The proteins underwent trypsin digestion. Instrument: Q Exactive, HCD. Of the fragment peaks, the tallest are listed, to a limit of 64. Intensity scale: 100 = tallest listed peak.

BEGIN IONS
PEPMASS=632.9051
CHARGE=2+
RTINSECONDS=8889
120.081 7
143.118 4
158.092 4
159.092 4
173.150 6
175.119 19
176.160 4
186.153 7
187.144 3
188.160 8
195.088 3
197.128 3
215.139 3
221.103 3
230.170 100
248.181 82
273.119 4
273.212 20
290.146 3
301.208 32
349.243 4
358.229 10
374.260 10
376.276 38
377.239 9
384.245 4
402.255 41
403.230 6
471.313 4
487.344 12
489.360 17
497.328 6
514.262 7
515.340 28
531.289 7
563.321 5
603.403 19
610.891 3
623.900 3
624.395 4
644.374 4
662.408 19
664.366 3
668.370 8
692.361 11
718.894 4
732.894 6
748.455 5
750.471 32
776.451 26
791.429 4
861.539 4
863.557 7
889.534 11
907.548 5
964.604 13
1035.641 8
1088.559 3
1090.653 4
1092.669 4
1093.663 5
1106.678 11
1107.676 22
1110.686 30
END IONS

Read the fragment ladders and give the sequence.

The precursor m/z of 632.9051 at charge 2+ translates to a neutral mass of 1263.796 Da.

Stepping through the y ions from the C-terminus, beginning from water plus a proton (19.018):
y1 376.276: +357.258 = K(+229.16)
y2 489.360: +113.084 = L/I
y3 603.403: +114.043 = N
y4 750.471: +147.068 = F
y5 863.557: +113.086 = L/I
y6 964.604: +101.047 = T
From the end of the y ladder to the whole peptide (MH+): 300.20 = A with the terminal +229.16

b-ion series, N-terminus onward, starting at 1.007 (a proton):
b1 301.208: +300.201 = A with the terminal +229.16
b2 402.255: +101.047 = T
b3 515.340: +113.085 = L/I
b4 662.408: +147.068 = F
b5 776.451: +114.043 = N
b6 889.534: +113.083 = L/I
Going from the last b ion to the whole peptide (MH+ minus water): 357.26 = K(+229.16)

The spectrum matches (tmt)-ATIFNLK(tmt), whose calculated mass is 1263.796 Da. These steps cannot tell L from I.

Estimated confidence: confident, 99%
Annotation:
m/z 120.081: imm F
m/z 187.144: internal TI-CO
m/z 197.128: internal TI-H2O
m/z 215.139: internal TI
m/z 230.170: cleaved tag
m/z 273.212: a1
m/z 301.208: b1
m/z 374.260: a2
m/z 376.276: y1
m/z 384.245: b2-H2O
m/z 402.255: b2
m/z 487.344: a3
m/z 489.360: y2
m/z 497.328: b3-H2O
m/z 515.340: b3
m/z 603.403: y3
m/z 623.900: precursor-H2O++
m/z 624.395: precursor-NH3++
m/z 662.408: b4
m/z 748.455: a5
m/z 750.471: y4
m/z 776.451: b5
m/z 861.539: a6
m/z 863.557: y5
m/z 889.534: b6
m/z 964.604: y6